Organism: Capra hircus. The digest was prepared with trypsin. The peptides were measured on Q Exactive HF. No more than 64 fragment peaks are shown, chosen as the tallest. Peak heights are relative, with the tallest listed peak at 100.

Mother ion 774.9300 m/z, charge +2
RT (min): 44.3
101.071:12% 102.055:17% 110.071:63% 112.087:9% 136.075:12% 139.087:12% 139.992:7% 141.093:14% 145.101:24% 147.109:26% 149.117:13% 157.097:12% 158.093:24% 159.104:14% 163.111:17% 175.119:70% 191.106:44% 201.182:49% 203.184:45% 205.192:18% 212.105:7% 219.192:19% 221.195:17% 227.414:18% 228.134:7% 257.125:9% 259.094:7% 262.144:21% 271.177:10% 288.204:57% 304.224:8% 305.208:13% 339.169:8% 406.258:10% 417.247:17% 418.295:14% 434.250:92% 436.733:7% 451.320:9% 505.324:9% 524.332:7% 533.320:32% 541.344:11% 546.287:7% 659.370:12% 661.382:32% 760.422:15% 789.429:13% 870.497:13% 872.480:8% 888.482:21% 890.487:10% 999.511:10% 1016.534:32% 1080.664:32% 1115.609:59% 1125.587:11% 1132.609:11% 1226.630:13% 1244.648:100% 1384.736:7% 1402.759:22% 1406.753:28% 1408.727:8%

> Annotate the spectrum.
y1 +R (175.119), y2 +L (288.204), y3 +E (417.247), y4 +E (546.287), y5 +L (659.370), y6 +T (760.422), y7 +Q (888.482), y8 +Q (1016.534), y9 +V (1115.609), b1 +[iTRAQ8plex]-E (434.250), b2 +V (533.320), b3 +Q (661.382), b4 +Q (789.429), b5 +T (890.487), b7 +LE (1132.609), y1-17 (158.093), y2-17 (271.177), y8-17 (999.511), b5-18 (872.480), b8-17 (1244.648), a1 (406.258), a2 (505.324), int VQ (228.134), int QQ (257.125), int EE (259.094), Imm-Q (101.071), Imm-E (102.055), Imm-R-17 (112.087)

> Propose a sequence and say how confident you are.
[iTRAQ8plex]-EVQQTLEELR
ID confidence: 0.99

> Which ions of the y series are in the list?
y1, y2, y3, y4, y5, y6, y7, y8 and y9.

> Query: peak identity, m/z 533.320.
m/z: 533.320 | Ion: b2 | Description: the first 2 residues (EV), charge 1+

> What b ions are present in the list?
b1, b2, b3, b4, b5 and b7.